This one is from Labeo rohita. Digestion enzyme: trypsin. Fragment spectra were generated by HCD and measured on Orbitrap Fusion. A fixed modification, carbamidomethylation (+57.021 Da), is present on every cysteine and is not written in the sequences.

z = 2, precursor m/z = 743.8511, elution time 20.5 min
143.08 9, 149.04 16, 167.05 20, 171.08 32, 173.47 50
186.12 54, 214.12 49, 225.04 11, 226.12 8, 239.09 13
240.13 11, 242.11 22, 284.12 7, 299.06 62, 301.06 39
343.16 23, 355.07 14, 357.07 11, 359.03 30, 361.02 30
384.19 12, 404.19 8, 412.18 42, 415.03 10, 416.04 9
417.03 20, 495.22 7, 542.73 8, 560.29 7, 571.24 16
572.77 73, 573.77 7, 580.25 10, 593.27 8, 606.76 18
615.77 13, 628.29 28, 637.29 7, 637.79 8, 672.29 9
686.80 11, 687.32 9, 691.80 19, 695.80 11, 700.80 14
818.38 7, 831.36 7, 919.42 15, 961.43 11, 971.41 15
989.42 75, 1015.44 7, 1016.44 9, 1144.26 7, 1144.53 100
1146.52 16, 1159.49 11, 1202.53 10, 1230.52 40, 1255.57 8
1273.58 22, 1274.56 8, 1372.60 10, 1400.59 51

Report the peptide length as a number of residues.
Residue count: 12.

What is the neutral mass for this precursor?
Multiplying (m/z − 1.00728) by 2 gives a neutral mass of 1485.688 Da.

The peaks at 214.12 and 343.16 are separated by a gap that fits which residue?
The distance between the peaks is 129.04, which fits the residue mass of glutamate (E), 129.04.

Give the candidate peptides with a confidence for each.
NVEPQTEERPCK
Match confidence: 0.99
Competing matches: nothing close

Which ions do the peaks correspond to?
404.19 is y(3), 560.29 is y(4), 818.38 is y(6), 919.42 is y(7), 1144.53 is y(9), 572.77 is y(9)²⁺, 1273.58 is y(10), 637.29 is y(10)²⁺, 214.12 is b(2), 343.16 is b(3), 1255.57 is y(10)-H2O, 628.29 is y(10)-H2O²⁺, 186.12 is a(2), 637.79 is y(10)²⁺ 13C

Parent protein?
Properdin (H4Q32_007345, A0ABQ8MFP8), residues 421 to 432.